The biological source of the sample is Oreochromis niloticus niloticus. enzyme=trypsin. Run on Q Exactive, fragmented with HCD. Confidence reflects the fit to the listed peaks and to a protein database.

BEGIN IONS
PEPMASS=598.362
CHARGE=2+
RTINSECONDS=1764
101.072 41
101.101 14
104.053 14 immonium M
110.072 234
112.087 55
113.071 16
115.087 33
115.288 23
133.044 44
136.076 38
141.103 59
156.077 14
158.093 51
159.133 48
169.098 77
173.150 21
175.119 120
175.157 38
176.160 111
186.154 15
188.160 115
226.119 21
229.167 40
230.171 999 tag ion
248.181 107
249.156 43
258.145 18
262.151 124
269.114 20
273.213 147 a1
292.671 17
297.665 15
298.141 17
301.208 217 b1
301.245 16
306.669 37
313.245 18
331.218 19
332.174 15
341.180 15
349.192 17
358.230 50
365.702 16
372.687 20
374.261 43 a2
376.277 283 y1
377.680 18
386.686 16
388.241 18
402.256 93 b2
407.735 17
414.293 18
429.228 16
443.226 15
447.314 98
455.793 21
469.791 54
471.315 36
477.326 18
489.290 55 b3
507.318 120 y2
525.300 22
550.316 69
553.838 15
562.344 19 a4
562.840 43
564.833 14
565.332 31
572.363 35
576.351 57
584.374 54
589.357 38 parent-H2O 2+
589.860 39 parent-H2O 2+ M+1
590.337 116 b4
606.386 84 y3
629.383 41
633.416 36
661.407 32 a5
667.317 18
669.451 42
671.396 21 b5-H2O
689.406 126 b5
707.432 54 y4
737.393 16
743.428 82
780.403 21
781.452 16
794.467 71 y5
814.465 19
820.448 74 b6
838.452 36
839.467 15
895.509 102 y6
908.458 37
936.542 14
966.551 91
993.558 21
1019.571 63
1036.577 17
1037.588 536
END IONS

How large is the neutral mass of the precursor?
First m/z − 1.00728, then × 2: 1194.709 Da.

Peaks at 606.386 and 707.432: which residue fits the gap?
A difference of 101.046 is observed; it matches threonine (T), residue mass 101.048.

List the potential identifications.
1. [TMT6plex]-ATSTVMK[TMT6plex] (prob. 0.99)